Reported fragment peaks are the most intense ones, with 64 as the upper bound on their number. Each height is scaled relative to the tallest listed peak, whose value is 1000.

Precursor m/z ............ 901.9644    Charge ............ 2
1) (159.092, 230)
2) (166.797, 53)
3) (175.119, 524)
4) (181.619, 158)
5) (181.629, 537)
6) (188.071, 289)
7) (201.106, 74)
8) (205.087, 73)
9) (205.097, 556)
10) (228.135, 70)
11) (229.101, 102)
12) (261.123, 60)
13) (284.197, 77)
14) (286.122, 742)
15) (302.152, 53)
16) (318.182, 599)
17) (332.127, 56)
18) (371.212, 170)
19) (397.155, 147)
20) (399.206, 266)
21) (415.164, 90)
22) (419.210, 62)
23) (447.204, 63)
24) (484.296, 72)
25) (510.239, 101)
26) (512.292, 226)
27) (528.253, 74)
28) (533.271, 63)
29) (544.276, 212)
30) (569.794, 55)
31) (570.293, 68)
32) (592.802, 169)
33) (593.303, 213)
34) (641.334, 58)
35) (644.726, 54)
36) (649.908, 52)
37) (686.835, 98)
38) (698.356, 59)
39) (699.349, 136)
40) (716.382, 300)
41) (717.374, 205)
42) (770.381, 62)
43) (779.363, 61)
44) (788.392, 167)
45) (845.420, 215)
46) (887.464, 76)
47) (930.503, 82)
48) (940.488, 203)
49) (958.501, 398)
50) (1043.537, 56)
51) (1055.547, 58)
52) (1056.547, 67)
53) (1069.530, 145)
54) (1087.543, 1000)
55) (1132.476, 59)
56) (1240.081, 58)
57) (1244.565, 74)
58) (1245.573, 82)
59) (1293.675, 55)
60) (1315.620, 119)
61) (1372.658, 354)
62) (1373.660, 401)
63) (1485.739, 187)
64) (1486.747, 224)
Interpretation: APSLGGSFAGIEPMGLLW (almost certain, 98%)
PTMs: none
Explained intensity: 62%
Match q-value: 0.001
Protein match: Acyl-coenzyme A thioesterase 1 (A0A8C2LW48)
Species: Cricetulus griseus
Order taken from the database: A1-S7, F8-A9, P13-M14
Peak assignments:
immonium W: 159.092
internal PM-CO: 201.106
y1: 205.097
a3: 228.135
internal PM: 229.101
internal GLL: 284.197
internal PMG: 286.122
internal MGL: 302.152
y2: 318.182
internal PMGL: 399.206
internal EPMG: 415.164
internal PMGLL: 512.292
b7: 570.293
b8-H2O: 699.349
y6: 716.382
b9-H2O: 770.381
b9: 788.392
b10: 845.420
a11: 930.503
b11-H2O: 940.488
b11: 958.501
b12-H2O: 1069.530
b12: 1087.543
b14: 1315.620
b15: 1372.658
b15 M+1: 1373.660
b16: 1485.739
b16 M+1: 1486.747

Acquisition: The sample analysed here came from Cricetulus griseus. Experimental condition: strain: CHO-K1GS (non-antibody producing); material: cell pellet; medium: CD FortiCHO with 4 mM L-glutamine; treatment: cycloheximide before harvest; dose: 100 µg/ml for 5 min; time: 96 h (exponential phase). Proteolysis: trypsin. Measured on Orbitrap Eclipse (HCD).